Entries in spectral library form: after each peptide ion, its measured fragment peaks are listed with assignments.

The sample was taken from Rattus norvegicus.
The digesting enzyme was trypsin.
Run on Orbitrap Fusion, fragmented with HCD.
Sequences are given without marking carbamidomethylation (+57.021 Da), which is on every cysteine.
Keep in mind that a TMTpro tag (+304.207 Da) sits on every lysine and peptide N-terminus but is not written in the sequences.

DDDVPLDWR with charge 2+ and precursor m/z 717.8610
MZ 120.08 int 28
MZ 136.08 int 16
MZ 158.09 int 27 id y1-NH3
MZ 159.09 int 58 id imm(W)
MZ 173.50 int 102
MZ 175.12 int 146 id y1
MZ 183.15 int 24
MZ 212.10 int 25
MZ 213.09 int 14
MZ 216.10 int 18
MZ 230.17 int 96
MZ 232.18 int 15
MZ 233.18 int 34
MZ 248.19 int 15
MZ 274.12 int 14 id int DW-CO
MZ 299.15 int 14
MZ 302.11 int 15 id int DW
MZ 305.21 int 89 id cleaved tag
MZ 314.13 int 15
MZ 322.24 int 16
MZ 323.22 int 25
MZ 326.17 int 56 id int PLD
MZ 327.14 int 43
MZ 331.16 int 20
MZ 344.17 int 74 id y2-NH3
MZ 345.22 int 16
MZ 348.26 int 17
MZ 361.20 int 999 id y2
MZ 371.20 int 16
MZ 388.29 int 18
MZ 406.26 int 56
MZ 418.30 int 16
MZ 420.24 int 62 id b1
MZ 434.26 int 129
MZ 437.24 int 13
MZ 442.27 int 16
MZ 451.32 int 85
MZ 459.20 int 14 id y3-NH3
MZ 476.22 int 16 id y3
MZ 500.82 int 28
MZ 501.32 int 32
MZ 535.27 int 33 id b2
MZ 564.40 int 27
MZ 650.29 int 237 id b3
MZ 669.33 int 24 id y5-NH3
MZ 686.36 int 36 id y5
MZ 721.37 int 29 id a4
MZ 749.36 int 101 id b4
MZ 785.43 int 149 id y6
MZ 845.51 int 15
MZ 846.42 int 13 id b5
MZ 846.52 int 16
MZ 900.46 int 50 id y7
MZ 903.58 int 18
MZ 1000.64 int 69
MZ 1015.48 int 34 id y8
MZ 1074.53 int 55 id b7
MZ 1262.57 int 15
MZ 1273.58 int 24
MZ 1274.58 int 49
MZ 1277.59 int 30
MZ 1278.59 int 31
MZ 1279.60 int 37
MZ 1280.60 int 47
Estimated probability: 99%

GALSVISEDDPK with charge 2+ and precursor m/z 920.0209
MZ 173.50 int 55
MZ 212.10 int 20
MZ 230.17 int 127
MZ 232.18 int 26
MZ 233.18 int 48
MZ 244.17 int 14
MZ 305.21 int 89 id cleaved tag
MZ 319.21 int 20
MZ 362.24 int 84 id b1
MZ 387.24 int 11
MZ 388.29 int 47
MZ 393.26 int 12
MZ 394.25 int 15
MZ 405.28 int 44 id a2
MZ 433.27 int 174 id b2
MZ 451.32 int 103 id y1
MZ 518.36 int 40 id a3
MZ 546.36 int 145 id b3
MZ 547.37 int 28
MZ 548.37 int 999 id y2
MZ 605.39 int 22 id a4
MZ 615.38 int 55 id b4-H2O
MZ 633.39 int 207 id b4
MZ 645.39 int 13 id y3-H2O
MZ 663.40 int 77 id y3
MZ 686.45 int 11
MZ 704.46 int 48 id a5
MZ 714.45 int 84 id b5-H2O
MZ 732.46 int 179 id b5
MZ 778.43 int 28 id y4
MZ 817.55 int 12 id a6
MZ 845.54 int 130 id b6
MZ 862.47 int 11
MZ 863.47 int 18
MZ 907.47 int 17 id y5
MZ 911.02 int 13 id precursor-H2O++
MZ 932.57 int 38 id b7
MZ 976.49 int 10 id y6-H2O
MZ 994.50 int 60 id y6
MZ 1043.61 int 15 id b8-H2O
MZ 1061.62 int 19 id b8
MZ 1093.60 int 17
MZ 1107.58 int 44 id y7
MZ 1176.64 int 61 id b9
MZ 1273.66 int 16 id b10-H2O
MZ 1291.67 int 186 id b10
MZ 1678.90 int 20
MZ 1681.91 int 18
Estimated probability: 99%

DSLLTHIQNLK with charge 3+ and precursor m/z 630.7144
MZ 167.09 int 50
MZ 173.50 int 77
MZ 193.11 int 55
MZ 197.13 int 41
MZ 211.12 int 153 id int TH-CO
MZ 223.16 int 200 id int HI-CO
MZ 230.17 int 195
MZ 232.18 int 44
MZ 233.18 int 86
MZ 239.11 int 145 id int TH
MZ 242.15 int 74 id int IQ
MZ 243.11 int 48 id int QN
MZ 251.15 int 140 id int HI
MZ 305.21 int 169 id cleaved tag
MZ 352.20 int 102 id int LTH
MZ 356.19 int 90 id int IQN
MZ 361.20 int 59
MZ 367.22 int 45
MZ 388.29 int 132
MZ 394.75 int 39
MZ 408.74 int 73
MZ 417.75 int 121
MZ 420.24 int 257 id b1
MZ 450.27 int 48
MZ 450.32 int 37
MZ 451.32 int 779 id y1
MZ 463.27 int 111
MZ 464.26 int 85
MZ 472.28 int 240
MZ 477.27 int 314 id b6-H2O++
MZ 486.28 int 563 id b6++
MZ 507.27 int 270 id b2
MZ 528.83 int 128 id y6++
MZ 542.82 int 127 id b7++
MZ 551.33 int 60
MZ 564.40 int 370 id y2
MZ 574.39 int 36
MZ 592.36 int 144 id a3
MZ 602.35 int 49 id b3-H2O
MZ 606.85 int 117 id b8++
MZ 620.36 int 725 id b3
MZ 649.87 int 42
MZ 661.42 int 48 id y3-NH3
MZ 663.87 int 104 id b9++
MZ 678.45 int 459 id y3
MZ 689.42 int 52
MZ 705.45 int 74 id a4
MZ 733.44 int 767 id b4
MZ 788.49 int 92 id y4-H2O
MZ 789.48 int 280 id y4-NH3
MZ 790.46 int 144
MZ 806.50 int 437 id y4
MZ 816.48 int 750 id b5-H2O
MZ 834.49 int 999 id b5
MZ 859.50 int 35
MZ 865.50 int 65
MZ 867.51 int 67
MZ 868.01 int 86
MZ 919.59 int 172 id y5
MZ 943.55 int 60 id a6
MZ 953.54 int 38 id b6-H2O
MZ 971.55 int 99 id b6
MZ 1056.65 int 61 id y6
MZ 1579.89 int 39
Estimated probability: 99%

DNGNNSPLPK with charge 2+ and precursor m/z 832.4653
MZ 173.50 int 15
MZ 173.50 int 39
MZ 175.12 int 24
MZ 230.17 int 139
MZ 232.18 int 37
MZ 233.18 int 41
MZ 248.19 int 13
MZ 288.20 int 13
MZ 305.21 int 80 id cleaved tag
MZ 319.21 int 15
MZ 322.24 int 18
MZ 348.26 int 41
MZ 376.23 int 14
MZ 388.29 int 48
MZ 394.25 int 26
MZ 420.24 int 166 id b1
MZ 444.71 int 27
MZ 451.32 int 77 id y1
MZ 453.71 int 22
MZ 534.28 int 63 id b2
MZ 547.37 int 30
MZ 548.37 int 999 id y2
MZ 563.83 int 14
MZ 591.31 int 41 id b3
MZ 603.39 int 16
MZ 661.46 int 29 id y3
MZ 677.35 int 19 id a4
MZ 705.35 int 84 id b4
MZ 726.40 int 14
MZ 758.51 int 185 id y4
MZ 767.76 int 35
MZ 773.77 int 30
MZ 791.40 int 32 id a5
MZ 802.36 int 18 id b5-NH3
MZ 819.39 int 137 id b5
MZ 823.46 int 18 id precursor-H2O++
MZ 823.95 int 91 id precursor-NH3++
MZ 845.54 int 53 id y5
MZ 850.49 int 16
MZ 851.49 int 18
MZ 861.40 int 29
MZ 878.43 int 58 id a6
MZ 888.41 int 74 id b6-H2O
MZ 889.40 int 23 id b6-NH3
MZ 906.42 int 208 id b6
MZ 959.58 int 20 id y6
MZ 985.47 int 26 id b7-H2O
MZ 1003.47 int 44 id b7
MZ 1070.56 int 13
MZ 1071.54 int 30
MZ 1073.08 int 27
MZ 1082.59 int 15
MZ 1088.56 int 97 id a8
MZ 1099.53 int 48 id b8-NH3
MZ 1116.56 int 173 id b8
MZ 1244.69 int 19 id y9
MZ 1485.77 int 17
MZ 1489.77 int 15
MZ 1490.78 int 19
MZ 1491.78 int 26
MZ 1502.79 int 34
MZ 1503.79 int 61
MZ 1506.80 int 57
MZ 1508.80 int 56
Estimated probability: 99%